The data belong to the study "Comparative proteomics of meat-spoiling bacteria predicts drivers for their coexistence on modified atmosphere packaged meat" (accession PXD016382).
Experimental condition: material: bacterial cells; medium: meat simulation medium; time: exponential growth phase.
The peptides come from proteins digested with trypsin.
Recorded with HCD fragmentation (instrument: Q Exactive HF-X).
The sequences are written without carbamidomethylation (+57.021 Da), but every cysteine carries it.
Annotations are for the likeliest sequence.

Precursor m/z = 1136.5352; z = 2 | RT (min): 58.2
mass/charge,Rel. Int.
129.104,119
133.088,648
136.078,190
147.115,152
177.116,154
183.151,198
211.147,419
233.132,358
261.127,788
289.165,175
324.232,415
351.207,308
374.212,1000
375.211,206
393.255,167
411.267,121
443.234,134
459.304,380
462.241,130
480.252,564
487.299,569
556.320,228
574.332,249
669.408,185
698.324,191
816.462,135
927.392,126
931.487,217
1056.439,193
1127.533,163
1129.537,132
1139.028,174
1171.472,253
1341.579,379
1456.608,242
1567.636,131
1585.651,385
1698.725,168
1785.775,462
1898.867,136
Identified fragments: 129.104: y1-H2O, 136.078: immonium Y, 147.115: y1, 183.151: internal-PI-CO, 211.147: internal-PI, 233.132: a2, 261.127: b2, 324.232: internal-PII, 351.207: y3, 374.212: b3, 411.267: internal-PIIS, 459.304: a4, 462.241: y4-H2O, 480.252: y4, 487.299: b4, 556.320: b5-H2O, 574.332: b5, 669.408: b6-H2O, 698.324: y5, 816.462: b7, 927.392: y7, 931.487: b8, 1056.439: y8, 1127.533: p-H2O^2, 1171.472: y9, 1341.579: y11, 1456.608: y12, 1567.636: y13-H2O, 1585.651: y13, 1698.725: y14, 1785.775: y15, 1898.867: y16
Assignment: YPIISIEDGLDENDW[Dioxidation]EGFK
Match confidence: fairly confident
Modifications: dioxidation on W15
Molecular formula: C102H146N22O37
Monoisotopic mass: 2271.0219 Da
Protein's organism: Carnobacterium divergens
Precursor neutral mass: 2271.056 Da
Residues the ladder does not order: Y1-P2, G9-L10, N13-D14, G17-F18